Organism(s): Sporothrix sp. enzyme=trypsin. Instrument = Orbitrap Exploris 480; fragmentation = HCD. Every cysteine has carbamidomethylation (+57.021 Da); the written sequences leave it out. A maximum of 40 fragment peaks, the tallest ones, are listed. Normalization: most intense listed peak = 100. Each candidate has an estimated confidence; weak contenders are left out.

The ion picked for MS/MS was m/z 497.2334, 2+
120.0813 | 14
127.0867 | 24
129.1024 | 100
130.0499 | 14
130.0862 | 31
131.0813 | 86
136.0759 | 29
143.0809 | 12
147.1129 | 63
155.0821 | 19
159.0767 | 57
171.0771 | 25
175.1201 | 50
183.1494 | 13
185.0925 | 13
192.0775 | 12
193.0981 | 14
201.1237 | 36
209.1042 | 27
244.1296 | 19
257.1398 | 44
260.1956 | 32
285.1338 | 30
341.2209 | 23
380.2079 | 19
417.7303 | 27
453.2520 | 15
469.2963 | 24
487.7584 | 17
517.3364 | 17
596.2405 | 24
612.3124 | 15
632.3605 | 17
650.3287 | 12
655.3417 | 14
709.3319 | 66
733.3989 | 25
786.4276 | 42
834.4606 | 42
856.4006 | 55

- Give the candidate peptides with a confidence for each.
  HFLSSCSR [highly likely, 95%]

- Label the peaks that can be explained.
  709.3319 [y6], 856.4006 [y7], 175.1201 [y1], 257.1398 [a2], 285.1338 [b2], 596.2405 [y5], 380.2079 [b3-H2O], 120.0813 [immonium F]

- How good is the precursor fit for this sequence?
  Computed m/z 497.2322, giving +2.5 ppm error.

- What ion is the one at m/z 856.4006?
  The peak at m/z 856.4006 comes from y7, that is, the last 7 residues (FLSSCSR), charge 1+.